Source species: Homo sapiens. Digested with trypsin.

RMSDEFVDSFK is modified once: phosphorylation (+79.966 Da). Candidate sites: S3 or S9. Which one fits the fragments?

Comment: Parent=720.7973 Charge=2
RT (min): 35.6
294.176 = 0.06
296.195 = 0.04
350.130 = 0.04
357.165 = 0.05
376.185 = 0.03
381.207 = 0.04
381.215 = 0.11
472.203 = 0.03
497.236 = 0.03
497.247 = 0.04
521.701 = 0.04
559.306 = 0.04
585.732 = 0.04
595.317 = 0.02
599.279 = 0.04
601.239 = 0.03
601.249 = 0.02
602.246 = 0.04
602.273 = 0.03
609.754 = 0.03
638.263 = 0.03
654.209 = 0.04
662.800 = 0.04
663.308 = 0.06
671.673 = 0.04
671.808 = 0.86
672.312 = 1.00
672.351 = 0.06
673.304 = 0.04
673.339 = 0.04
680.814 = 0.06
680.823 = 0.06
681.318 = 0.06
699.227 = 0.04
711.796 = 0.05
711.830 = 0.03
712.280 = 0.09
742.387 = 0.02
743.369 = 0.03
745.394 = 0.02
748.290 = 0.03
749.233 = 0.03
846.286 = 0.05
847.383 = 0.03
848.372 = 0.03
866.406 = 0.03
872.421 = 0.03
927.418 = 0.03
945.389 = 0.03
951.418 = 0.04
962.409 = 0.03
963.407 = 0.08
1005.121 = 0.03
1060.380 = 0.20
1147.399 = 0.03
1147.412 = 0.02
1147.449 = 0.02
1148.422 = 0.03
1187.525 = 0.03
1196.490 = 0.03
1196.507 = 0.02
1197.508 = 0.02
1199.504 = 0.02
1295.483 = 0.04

The ions y3 at 381.215, b6 at 846.286 and b8 at 1060.380 fit S3 and not S9. The modified site is S3, giving RMS(+79.97)DEFVDSFK.

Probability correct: 0.99
Fragment ions: 294.176 = y2; 357.165 = b3-H3PO4; 376.185 = EFV internal; 381.215 = y3; 472.203 = b4-H3PO4; 595.317 = y5; 601.239 = b5-H3PO4; 671.808 = precursor-H3PO4²⁺; 672.312 = precursor-H3PO4²⁺ isotope; 699.227 = b5; 711.796 = precursor-H2O²⁺; 712.280 = precursor-NH3²⁺; 742.387 = y6; 846.286 = b6; 847.383 = b7-H3PO4; 962.409 = b8-H3PO4; 1060.380 = b8; 1147.412 = b9; 1148.422 = b9 isotope; 1196.507 = b10-H3PO4; 1197.508 = b10-H3PO4 isotope